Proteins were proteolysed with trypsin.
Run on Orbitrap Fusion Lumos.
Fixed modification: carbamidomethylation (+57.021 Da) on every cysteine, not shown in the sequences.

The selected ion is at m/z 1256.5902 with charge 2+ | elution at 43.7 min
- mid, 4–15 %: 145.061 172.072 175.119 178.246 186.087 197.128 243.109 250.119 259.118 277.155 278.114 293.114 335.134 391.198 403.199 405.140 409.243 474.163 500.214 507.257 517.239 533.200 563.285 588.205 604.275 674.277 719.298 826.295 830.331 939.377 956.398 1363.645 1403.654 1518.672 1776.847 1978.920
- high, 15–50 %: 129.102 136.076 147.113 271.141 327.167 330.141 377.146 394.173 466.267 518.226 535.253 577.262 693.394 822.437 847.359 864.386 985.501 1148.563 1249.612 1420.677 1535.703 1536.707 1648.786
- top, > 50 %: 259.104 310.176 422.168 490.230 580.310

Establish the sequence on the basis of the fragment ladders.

With a charge of 2+, the precursor at m/z 1256.5902 amounts to 2511.166 Da as a neutral molecule.

With water plus a proton (19.018) as the starting point, the y ladder from the C-terminus reads:
y1 147.113: +128.095 = K
y2 310.176: +163.063 = Y
y3 409.243: +99.067 = V
y4 466.267: +57.024 = G
y5 580.310: +114.043 = N
y6 693.394: +113.084 = L/I
y7 822.437: +129.043 = E
y8 985.501: +163.064 = Y
y9 1148.563: +163.062 = Y
y10 1249.612: +101.049 = T
y11 1363.645: +114.033 = N
y12 1420.677: +57.032 = G
y13 1535.703: +115.026 = D
y14 1648.786: +113.083 = L/I
y15 1776.847: +128.061 = Q
From the final y ion to the full peptide (MH+): 735.33 = a stretch that the mass alone does not identify

Here is the b series, read from the N-terminus and starting from a proton (1.007):
b2 145.061: +144.054 = a gap that could be G + S
b3 259.104: +114.043 = N
b4 422.168: +163.064 = Y
b5 535.253: +113.085 = L/I
b(n) 864.386: +329.133 = a stretch that the mass alone does not identify

Between the cleavages of b 535.253 and y 1776.847, by the precursor mass: 201.08 = a gap that could be N + S

Putting the steps together: <gap 144.054>NYL<gap 201.08>QLDGNTYYELNGVYK. This is not a full sequence. Read L as L or I.

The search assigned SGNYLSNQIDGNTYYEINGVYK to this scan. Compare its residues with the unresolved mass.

Gap 144.054 -> SG (144.053)
Gap 201.08 -> SN (201.075)
The whole peptide comes to 2511.155 Da, against 2511.166 measured.

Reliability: 0.99
Annotation: y1 147.113, y2 310.176, y3 409.243, y4 466.267, y5 580.310, y6 693.394, y7 822.437, y8 985.501, y9 1148.563, y10 1249.612, y11 1363.645, y12 1420.677, y13 1535.703, y14 1648.786, y15 1776.847, b2 145.061, b3 259.104, b4 422.168, b5 535.253, b8 864.386, y1-H2O 129.102, y5-NH3 563.285, y12-NH3 1403.654, y13-NH3 1518.672, b4-NH3 405.140, b5-H2O 517.239, b5-NH3 518.226, b6-H2O 604.275, b7-NH3 719.298, b8-NH3 847.359, a4 394.173, a5 507.257, internal GN 172.072, internal NQ 243.109, internal NY-CO 250.119, internal NGV 271.141, internal YL 277.155, internal NY 278.114, internal YE 293.114, internal SNQ 330.141, internal GNY 335.134, internal NYL 391.198, imm Y 136.076, y13 isotope 1536.707